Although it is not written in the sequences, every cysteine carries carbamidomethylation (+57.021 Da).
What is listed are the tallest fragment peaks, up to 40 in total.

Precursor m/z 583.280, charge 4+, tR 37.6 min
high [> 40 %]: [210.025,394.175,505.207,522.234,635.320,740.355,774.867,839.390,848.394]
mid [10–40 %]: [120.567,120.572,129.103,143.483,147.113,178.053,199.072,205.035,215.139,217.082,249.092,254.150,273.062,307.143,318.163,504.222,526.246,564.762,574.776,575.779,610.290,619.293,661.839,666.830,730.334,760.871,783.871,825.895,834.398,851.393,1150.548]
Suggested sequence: no confident match

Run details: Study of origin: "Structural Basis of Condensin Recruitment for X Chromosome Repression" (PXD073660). The sample comes from Caenorhabditis elegans. Recombinant proteins cross-linked with 0.5 mM BS3, cross-linked bands excised from SDS-PAGE, in-gel trypsin digest; Vanquish Neo with 50 cm µPAC Neo column, 60 min gradient; Orbitrap Ascend DDA, stepped HCD. Protein digestion was performed with trypsin. Acquired on Orbitrap Ascend.